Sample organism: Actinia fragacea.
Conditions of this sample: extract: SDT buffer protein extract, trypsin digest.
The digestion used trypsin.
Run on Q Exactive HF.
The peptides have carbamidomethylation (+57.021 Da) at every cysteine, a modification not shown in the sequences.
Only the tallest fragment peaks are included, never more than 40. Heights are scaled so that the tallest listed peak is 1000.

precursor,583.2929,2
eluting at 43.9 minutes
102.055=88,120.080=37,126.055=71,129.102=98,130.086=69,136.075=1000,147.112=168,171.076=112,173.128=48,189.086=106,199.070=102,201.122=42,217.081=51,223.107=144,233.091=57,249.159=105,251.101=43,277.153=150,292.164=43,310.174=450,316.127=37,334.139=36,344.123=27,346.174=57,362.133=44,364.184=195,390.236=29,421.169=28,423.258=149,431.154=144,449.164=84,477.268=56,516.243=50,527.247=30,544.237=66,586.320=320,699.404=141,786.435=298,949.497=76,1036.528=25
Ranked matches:
1) ESYSIYIYK [99%]
Modifications: none; Formula: C56H80N10O17; Mass error: +0.8 ppm; Cleavages seen: 8 of 8; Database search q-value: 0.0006
Peak assignments:
102.055=88 = a1,120.080=37 = ?,126.055=71 = ?,129.102=98 = y1-H2O,130.086=69 = y1-NH3,136.075=1000 = imm. Y,147.112=168 = y1,171.076=112 = ?,173.128=48 = internal-SI-CO,189.086=106 = a2,199.070=102 = b2-H2O,201.122=42 = internal-SI,217.081=51 = b2,223.107=144 = internal-SY-CO,233.091=57 = internal-SY-H2O,249.159=105 = internal-IY-CO,251.101=43 = internal-SY,277.153=150 = internal-IY,292.164=43 = y2-H2O,310.174=450 = y2,316.127=37 = ?,334.139=36 = ?,344.123=27 = ?,346.174=57 = internal-YSI-H2O,362.133=44 = b3-H2O,364.184=195 = internal-YSI,390.236=29 = internal-IYI,421.169=28 = ?,423.258=149 = y3,431.154=144 = ?,449.164=84 = b4-H2O,477.268=56 = internal-SIYI,516.243=50 = ?,527.247=30 = internal-YSIY,544.237=66 = ?,586.320=320 = y4,699.404=141 = y5,786.435=298 = y6,949.497=76 = y7,1036.528=25 = y8